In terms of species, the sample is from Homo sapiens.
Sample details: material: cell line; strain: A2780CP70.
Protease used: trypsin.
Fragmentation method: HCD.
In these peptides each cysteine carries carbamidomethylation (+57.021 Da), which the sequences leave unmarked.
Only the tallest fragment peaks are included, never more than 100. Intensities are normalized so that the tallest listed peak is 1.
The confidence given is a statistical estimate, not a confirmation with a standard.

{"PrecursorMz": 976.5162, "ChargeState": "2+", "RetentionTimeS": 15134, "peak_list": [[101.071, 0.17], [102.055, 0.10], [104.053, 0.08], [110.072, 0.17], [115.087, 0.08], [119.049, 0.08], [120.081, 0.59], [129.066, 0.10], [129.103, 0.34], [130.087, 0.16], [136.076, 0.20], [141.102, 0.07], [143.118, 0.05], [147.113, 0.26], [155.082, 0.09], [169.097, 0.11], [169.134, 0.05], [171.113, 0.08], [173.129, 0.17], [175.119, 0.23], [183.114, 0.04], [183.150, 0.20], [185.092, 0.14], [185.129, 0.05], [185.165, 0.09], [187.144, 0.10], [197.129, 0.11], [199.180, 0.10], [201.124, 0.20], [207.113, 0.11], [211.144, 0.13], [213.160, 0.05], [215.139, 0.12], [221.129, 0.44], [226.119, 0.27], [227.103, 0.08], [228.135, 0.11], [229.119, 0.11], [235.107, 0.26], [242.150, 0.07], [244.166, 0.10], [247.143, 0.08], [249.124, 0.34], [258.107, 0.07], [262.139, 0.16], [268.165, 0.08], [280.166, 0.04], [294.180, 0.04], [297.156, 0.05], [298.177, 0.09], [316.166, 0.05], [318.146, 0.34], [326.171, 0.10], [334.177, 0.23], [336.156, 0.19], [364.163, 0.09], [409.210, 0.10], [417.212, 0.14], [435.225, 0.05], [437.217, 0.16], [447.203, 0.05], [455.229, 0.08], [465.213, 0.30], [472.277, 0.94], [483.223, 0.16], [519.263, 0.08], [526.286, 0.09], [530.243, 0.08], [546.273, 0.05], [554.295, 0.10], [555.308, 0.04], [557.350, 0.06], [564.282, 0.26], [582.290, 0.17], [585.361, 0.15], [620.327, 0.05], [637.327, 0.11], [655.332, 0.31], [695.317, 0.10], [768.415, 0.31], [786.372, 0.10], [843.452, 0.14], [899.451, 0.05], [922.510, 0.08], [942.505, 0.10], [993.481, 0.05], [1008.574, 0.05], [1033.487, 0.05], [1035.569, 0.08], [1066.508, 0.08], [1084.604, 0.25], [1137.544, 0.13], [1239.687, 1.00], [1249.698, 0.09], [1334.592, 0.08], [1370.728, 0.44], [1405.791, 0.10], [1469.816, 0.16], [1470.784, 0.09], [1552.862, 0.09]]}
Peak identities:
147.113 y1 +K
262.139 y2 +D
472.277 y4 +PL
585.361 y5 +I
843.452 y7 +EE
942.505 y8 +V
1239.687 y11 +PSL
1370.728 y12 +M
249.124 b2 +TF
336.156 b3 +S
483.223 b4 +F
582.290 b5 +V
129.103 y1-H2O
130.087 y1-NH3
318.146 b3-H2O
465.213 b4-H2O
564.282 b5-H2O
695.317 b6-H2O
221.129 a2
455.229 a4
554.295 a5
173.129 SL-CO internal
183.114 SL-H2O internal
183.150 IP-CO internal
185.092 PS internal
185.165 LV-CO internal
201.124 SL internal
207.113 FS-CO internal
211.144 IP internal
213.160 LV internal
229.119 VE internal
235.107 FS internal
247.143 FV internal
280.166 PSL-H2O internal
298.177 PSL internal
316.166 SFV-H2O internal
326.171 PLD internal
334.177 SFV internal
526.286 PSLVE internal
655.332 PSLVEE internal
102.055 E immonium
104.053 M immonium
120.081 F immonium
Candidate peptides:
1. TFSFVMPSLVEEIPLDK: fairly high, 90%
Modified residues: none; Formula: C91H142N18O27S; Monoisotopic mass: 1951.0013 Da; Error: +8.5 ppm; Explained intensity: 62%; From protein: Glucose-6-phosphate exchanger SLC37A4 (SLC37A4, O43826); Residues: 30-46; Protein's organism: Homo sapiens; Observed mass: 1951.018 Da; Order taken from the database: T1-F2, P7-L9, P14-L15